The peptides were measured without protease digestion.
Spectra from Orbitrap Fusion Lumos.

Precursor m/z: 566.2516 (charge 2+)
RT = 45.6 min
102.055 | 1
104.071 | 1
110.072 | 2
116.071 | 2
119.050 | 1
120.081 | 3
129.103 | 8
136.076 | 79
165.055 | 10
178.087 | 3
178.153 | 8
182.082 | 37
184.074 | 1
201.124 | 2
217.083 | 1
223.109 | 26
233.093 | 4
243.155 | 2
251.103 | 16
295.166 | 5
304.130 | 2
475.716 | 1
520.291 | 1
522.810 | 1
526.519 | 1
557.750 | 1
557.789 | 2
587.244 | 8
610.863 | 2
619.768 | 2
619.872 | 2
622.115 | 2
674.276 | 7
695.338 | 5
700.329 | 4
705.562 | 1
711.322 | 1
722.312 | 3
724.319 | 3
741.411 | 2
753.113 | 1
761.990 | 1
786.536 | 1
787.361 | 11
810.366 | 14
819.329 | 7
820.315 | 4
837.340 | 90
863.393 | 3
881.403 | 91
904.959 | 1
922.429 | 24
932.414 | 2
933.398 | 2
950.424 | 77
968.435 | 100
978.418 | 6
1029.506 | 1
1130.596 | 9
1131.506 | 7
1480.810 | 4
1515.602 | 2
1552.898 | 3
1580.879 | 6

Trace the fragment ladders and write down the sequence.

The uncharged mass of the precursor at m/z 566.2516 (2+) is 1130.489 Da.

y series, read from the C-terminus, starting from water plus a proton (19.018):
y1 182.082: +163.064 = Y
y2 295.166: +113.084 = L/I
y(n) 695.338: +400.172 = a stretch that the mass alone does not identify
y(n) 810.366: +115.028 = D
y(n) 881.403: +71.037 = A
y(n) 968.435: +87.032 = S
Going from the last y ion to the whole peptide (MH+): 163.06 = Y

b fragments, read from the N-terminus, starting with one proton (1.007):
b2 251.103: +250.096 = a gap that fits C + F, or S + Y (order open)
b(n) 722.312: +471.209 = a stretch that the mass alone does not identify
b(n) 837.340: +115.028 = D
b(n) 950.424: +113.084 = L/I
The last b ion falls 163.06 short of MH+ minus water, which corresponds to Y

The complement of y 695.338 lies 285.15 from b 722.312: a gap that fits E + R, or V + W (order open)

Putting the steps together: YSAD[gap 285.15]DLY. This is not a full sequence. Mass does not tell L from I, so L stands for either.

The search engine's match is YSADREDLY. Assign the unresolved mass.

The gap of 285.15 is RE, calculated 285.144.
Total: 1130.488 Da calculated, 1130.489 Da from the precursor.

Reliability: confident
Matched peaks:
  102.055 imm(E)
  136.076 imm(Y)
  182.082 y1
  223.109 a2
  233.093 b2-H2O
  251.103 b2
  295.166 y2
  304.130 b3-H2O
  475.716 b8 2+
  695.338 y5
  722.312 b6
  810.366 y6
  819.329 b7-H2O
  820.315 b7-NH3
  837.340 b7
  863.393 y7-H2O
  881.403 y7
  922.429 a8
  932.414 b8-H2O
  933.398 b8-NH3
  950.424 b8
  968.435 y8
  1131.506 p